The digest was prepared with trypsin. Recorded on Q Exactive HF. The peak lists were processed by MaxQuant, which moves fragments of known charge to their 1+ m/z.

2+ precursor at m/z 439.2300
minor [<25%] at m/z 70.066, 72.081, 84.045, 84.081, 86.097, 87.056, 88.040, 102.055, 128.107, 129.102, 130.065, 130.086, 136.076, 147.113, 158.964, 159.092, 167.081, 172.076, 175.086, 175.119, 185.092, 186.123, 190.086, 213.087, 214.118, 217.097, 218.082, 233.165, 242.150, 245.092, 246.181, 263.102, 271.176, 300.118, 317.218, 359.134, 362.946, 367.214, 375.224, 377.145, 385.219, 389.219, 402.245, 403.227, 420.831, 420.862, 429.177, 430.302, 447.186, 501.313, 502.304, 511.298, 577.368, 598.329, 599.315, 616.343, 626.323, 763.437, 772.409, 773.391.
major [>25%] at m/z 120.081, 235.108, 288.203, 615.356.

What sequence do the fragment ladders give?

Precursor (2+) at m/z 439.2300: neutral mass 876.445 Da.

y series, read from the C-terminus, starting from water plus a proton (19.018):
y1 175.119: +156.101 = R
y2 288.203: +113.084 = L/I
y3 402.245: +114.042 = N
y4 501.313: +99.068 = V
y5 615.356: +114.043 = N
MH+ exceeds the last y ion by 262.10, corresponding to a gap consistent with D + F, or M + M

b ladder, read from the N-terminal end, beginning with a proton (1.007):
b2 263.102: +262.095 = a gap consistent with D + F, or M + M
b3 377.145: +114.043 = N

These singly charged ions give only part of the sequence: (262.095 Da)NVNLR. Read L as L or I.

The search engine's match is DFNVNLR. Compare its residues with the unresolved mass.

DF accounts for the 262.095 gap (calc. 262.095).
Whole peptide: calculated 876.445 Da, measured 876.445.

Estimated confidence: 0.99
Peaks accounted for: 72.081 = imm(V), 86.097 = imm(L/I), 87.056 = imm(N), 88.040 = a1, 120.081 = imm(F), 175.119 = y1, 186.123 = internal NV-28, 214.118 = internal NV, 235.108 = a2, 245.092 = b2-18, 263.102 = b2, 271.176 = y2-17, 288.203 = y2, 359.134 = b3-18, 377.145 = b3, 385.219 = y3-17, 402.245 = y3, 501.313 = y4, 598.329 = y5-17, 615.356 = y5